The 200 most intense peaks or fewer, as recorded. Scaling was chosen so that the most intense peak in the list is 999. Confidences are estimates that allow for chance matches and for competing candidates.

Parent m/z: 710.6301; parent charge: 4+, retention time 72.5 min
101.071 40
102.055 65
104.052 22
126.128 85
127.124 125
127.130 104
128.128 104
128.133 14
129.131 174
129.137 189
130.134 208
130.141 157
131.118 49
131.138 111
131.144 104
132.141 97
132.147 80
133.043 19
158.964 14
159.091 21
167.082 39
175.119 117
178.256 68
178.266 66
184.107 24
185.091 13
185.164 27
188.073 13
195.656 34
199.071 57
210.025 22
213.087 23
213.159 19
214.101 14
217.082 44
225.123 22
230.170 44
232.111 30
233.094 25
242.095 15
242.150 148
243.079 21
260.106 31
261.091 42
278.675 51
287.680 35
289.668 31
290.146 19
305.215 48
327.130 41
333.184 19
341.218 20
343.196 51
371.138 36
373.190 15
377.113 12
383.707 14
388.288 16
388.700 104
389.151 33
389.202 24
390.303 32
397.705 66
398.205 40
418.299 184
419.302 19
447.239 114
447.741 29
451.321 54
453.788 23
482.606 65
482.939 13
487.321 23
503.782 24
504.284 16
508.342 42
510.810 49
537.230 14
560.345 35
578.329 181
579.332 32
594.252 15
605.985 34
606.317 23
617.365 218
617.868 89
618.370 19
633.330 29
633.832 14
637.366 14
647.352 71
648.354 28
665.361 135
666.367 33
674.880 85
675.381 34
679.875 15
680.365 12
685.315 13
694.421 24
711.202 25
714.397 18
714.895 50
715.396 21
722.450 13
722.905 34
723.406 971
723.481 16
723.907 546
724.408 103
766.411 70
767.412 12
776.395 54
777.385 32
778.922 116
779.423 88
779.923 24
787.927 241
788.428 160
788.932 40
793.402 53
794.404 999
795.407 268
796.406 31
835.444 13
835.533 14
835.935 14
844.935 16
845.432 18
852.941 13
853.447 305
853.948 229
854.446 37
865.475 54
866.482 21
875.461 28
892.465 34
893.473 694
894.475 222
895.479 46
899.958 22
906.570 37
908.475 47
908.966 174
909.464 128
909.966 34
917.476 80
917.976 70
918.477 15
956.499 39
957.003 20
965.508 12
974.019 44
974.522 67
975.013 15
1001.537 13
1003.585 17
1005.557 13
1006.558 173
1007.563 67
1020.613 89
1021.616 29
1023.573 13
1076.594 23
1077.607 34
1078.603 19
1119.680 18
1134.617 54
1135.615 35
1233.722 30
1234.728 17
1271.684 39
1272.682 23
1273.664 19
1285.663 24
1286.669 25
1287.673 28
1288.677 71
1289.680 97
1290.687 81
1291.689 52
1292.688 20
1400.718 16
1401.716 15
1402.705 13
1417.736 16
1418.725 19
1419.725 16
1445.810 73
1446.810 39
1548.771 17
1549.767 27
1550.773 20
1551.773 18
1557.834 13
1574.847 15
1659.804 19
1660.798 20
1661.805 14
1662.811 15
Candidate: (tmtpro)-IC(cam)SEVLQMEPDNVNALK(tmtpro)DR [99%]
Theoretical neutral mass: 2838.4865 Da | Matched intensity: 81% | Cleavages seen: 18 of 18 | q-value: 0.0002 | Source protein: DnaJ homolog subfamily C member 3 (Dnajc3, Q91YW3) | Residues: 328-346 | Taxon: Mus musculus | Neutral mass: 2838.491 Da
Assigned peaks: imm. Q at 101.071, imm. E at 102.055, imm. M at 104.052, tag reporter at 126.128, tag reporter at 127.124, tag reporter at 127.130, tag reporter at 128.128, tag reporter at 128.133, tag reporter at 129.131, tag reporter at 129.137, tag reporter at 130.134, tag reporter at 130.141, tag reporter at 131.138, tag reporter at 131.144, tag reporter at 132.141, tag reporter at 132.147, imm. C(cam) at 133.043, y1+ at 175.119, internal PD-CO at 185.091, internal VL-CO at 185.164, internal SE-H2O at 199.071, internal PD at 213.087, internal VL at 213.159, internal SE at 217.082, internal QM-CO at 232.111, internal ME-CO at 233.094, internal LQ at 242.150, internal ME-H2O at 243.079, internal QM at 260.106, internal ME at 261.091, y2+ at 290.146, intact tag at 305.215, internal PDN at 327.130, internal VLQ at 341.218, internal QME-H2O at 371.138, internal LQM at 373.190, internal C(cam)SE at 377.113, internal QME at 389.151, a1+ at 390.303, b1+ at 418.299, b1+ iso1 at 419.302, y5++ at 453.788, y10+++ at 482.606, y10+++ iso1 at 482.939, y6++ at 510.810, y7++ at 560.345, b2+ at 578.329, b2+ iso1 at 579.332, y8++ at 617.365, y8++ iso1 at 617.868, y8++ iso2 at 618.370, a3+ at 637.366, b3-H2O+ at 647.352, b3-H2O+ iso1 at 648.354, b3+ at 665.361, b3+ iso1 at 666.367, y9++ at 674.880, y9++ iso1 at 675.381, y10-H2O++ at 714.397, y10-NH3++ at 714.895, y10-NH3++ iso1 at 715.396, y3+ at 722.450, y10++ at 723.406, y10++ iso1 at 723.907, y10++ iso2 at 724.408, a4+ at 766.411, a4+ iso1 at 767.412, b4-H2O+ at 776.395, y11-H2O++ at 778.922, y11-H2O++ iso1 at 779.423, y11-H2O++ iso2 at 779.923, y11++ at 787.927, y11++ iso1 at 788.428, y11++ iso2 at 788.932, b4+ at 794.404, b4+ iso1 at 795.407, b4+ iso2 at 796.406, y4+ at 835.533, y12-NH3++ at 844.935, y12-NH3++ iso1 at 845.432, y12++ at 853.447, y12++ iso1 at 853.948, y12++ iso2 at 854.446, a5+ at 865.475, a5+ iso1 at 866.482, b5-H2O+ at 875.461, b5+ at 893.473, b5+ iso1 at 894.475, b5+ iso2 at 895.479, y5+ at 906.570, y13-H2O++ at 908.475, y13-NH3++ at 908.966, y13-NH3++ iso1 at 909.464, y13-NH3++ iso2 at 909.966, y13++ at 917.476, y13++ iso1 at 917.976, y13++ iso2 at 918.477, y14-NH3++ at 965.508, y14++ at 974.019, y14++ iso1 at 974.522, y6-NH3+ at 1003.585, b6+ at 1006.558, b6+ iso1 at 1007.563, y6+ at 1020.613, y6+ iso1 at 1021.616, y7+ at 1119.680, b7+ at 1134.617, b7+ iso1 at 1135.615, y8+ at 1233.722, y8+ iso1 at 1234.728, y10+ at 1445.810, y10+ iso1 at 1446.810, y11+ at 1574.847

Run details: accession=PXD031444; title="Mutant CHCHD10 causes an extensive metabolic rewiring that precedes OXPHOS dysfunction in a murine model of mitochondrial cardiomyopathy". The sample derives from Mus musculus. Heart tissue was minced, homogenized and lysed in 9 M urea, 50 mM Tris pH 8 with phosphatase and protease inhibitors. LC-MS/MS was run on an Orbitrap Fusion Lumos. Sample conditions: material: heart. The protein sample was treated with trypsin for digestion. The instrument was Orbitrap Fusion Lumos, and the fragmentation method was HCD.